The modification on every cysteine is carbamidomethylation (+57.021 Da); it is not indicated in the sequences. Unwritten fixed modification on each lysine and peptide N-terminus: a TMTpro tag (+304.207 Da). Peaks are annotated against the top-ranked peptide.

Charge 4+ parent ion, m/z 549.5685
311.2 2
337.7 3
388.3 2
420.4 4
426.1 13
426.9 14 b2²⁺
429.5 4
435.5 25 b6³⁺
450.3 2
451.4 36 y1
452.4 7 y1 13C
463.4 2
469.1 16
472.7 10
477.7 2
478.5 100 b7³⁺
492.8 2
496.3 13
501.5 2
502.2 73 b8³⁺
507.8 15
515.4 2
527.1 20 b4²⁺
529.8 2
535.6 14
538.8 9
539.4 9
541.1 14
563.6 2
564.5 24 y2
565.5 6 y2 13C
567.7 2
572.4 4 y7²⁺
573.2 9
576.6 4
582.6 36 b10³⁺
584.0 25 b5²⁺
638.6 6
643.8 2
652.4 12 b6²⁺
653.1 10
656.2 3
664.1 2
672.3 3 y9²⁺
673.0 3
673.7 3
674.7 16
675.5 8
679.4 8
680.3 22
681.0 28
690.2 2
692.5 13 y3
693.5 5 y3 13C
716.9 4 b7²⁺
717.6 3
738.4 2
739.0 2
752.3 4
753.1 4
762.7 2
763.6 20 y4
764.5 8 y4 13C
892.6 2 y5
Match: KDAENHEAQLK (prob. 99%)
Modifications: only the fixed ones; Precursor mass error: -3.6 ppm; Bond coverage: 8 of 10; Protein: Nuclear migration protein nudC (NUDC, Q9Y266); Location: 123-133; Species: Homo sapiens

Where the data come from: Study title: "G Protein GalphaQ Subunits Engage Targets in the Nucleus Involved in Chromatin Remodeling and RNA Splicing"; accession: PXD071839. Origin (species): Homo sapiens. Experimental condition: strain: HEK293A; material: cells; extract: streptavidin pulldown of biotinylated proteins; multiplexed conditions: Galphaq(Q209L)-TurboID, Galphaq(wild type)-TurboID, TurboID-CaaX control. Cleaved with trypsin. Which instrument and fragmentation? Orbitrap Fusion and CID. Fragment masses are of low resolution, good to about 0.5 m/z.